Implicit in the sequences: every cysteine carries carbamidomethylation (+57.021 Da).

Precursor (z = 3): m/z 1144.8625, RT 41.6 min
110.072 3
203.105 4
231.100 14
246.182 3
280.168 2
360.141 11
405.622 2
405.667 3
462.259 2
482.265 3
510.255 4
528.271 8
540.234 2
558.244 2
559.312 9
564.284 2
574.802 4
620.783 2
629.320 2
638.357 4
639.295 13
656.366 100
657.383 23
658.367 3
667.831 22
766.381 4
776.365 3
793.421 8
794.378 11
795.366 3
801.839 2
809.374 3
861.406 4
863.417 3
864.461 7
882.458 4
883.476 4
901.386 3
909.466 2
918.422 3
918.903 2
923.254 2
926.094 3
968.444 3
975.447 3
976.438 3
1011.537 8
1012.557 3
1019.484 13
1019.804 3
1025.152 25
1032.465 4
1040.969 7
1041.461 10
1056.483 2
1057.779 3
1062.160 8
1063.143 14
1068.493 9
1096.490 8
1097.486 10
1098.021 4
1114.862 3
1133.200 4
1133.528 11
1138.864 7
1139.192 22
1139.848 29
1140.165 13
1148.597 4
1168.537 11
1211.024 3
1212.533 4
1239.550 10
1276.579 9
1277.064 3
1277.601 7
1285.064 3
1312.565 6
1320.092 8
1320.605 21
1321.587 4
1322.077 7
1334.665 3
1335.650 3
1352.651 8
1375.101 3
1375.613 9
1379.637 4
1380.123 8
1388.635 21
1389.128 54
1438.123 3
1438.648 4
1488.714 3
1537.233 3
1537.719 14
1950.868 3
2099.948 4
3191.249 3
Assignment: TEEPTVHSSEAAIMNNSQGDGEHFAHPPSEVK
Assignment confidence: very high, 99%
Modified residues: none
Chemical formula: C144H218N42O54S
Cleavages seen: 22 of 31
Taxon: Homo sapiens
Neutral mass: 3431.566 Da
Identified fragments: y6 (656.366), b26^2 (1389.128), y29^3 (1025.152), y12^2 (667.831), prec-17^3 (1139.192), y25^2 isotope (1320.605), y26^2 (1388.635), b2 (231.100), b6-18 (639.295), y22^2 (1168.537), b3 (360.141), b7 (794.378), b10 (1097.486), b12 (1239.550), b20-17^2 (1041.461), y24^2 (1276.579), y5 (559.312), y9 (1011.537), b13 (1352.651), y7 (793.421), y26-17^2 (1380.123), y25^2 (1320.092), y8 (864.461), prec-18^3 (1138.864), y19^2 (1040.969), y10^2 (574.802), y6-18 (638.357), a2 (203.105), y19-17^2 (1032.465), y26-18^2 (1379.637), y16^2 (861.406), a7 (766.381), y10 (1148.597), y18^2 (975.447), y12 (1334.665), b9 (968.444), y17^2 (918.422), y2 (246.182), H immonium (110.072), b24^2 (1285.064), y29^2 (1537.233), b7-18 (776.365), y15-17^2 (809.374), y14-18 (1488.714), b5-18 (540.234), y4 (462.259), b5 (558.244)

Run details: Sample source (organism): Homo sapiens. The proteins had been digested by trypsin. Fragmentation was done with HCD.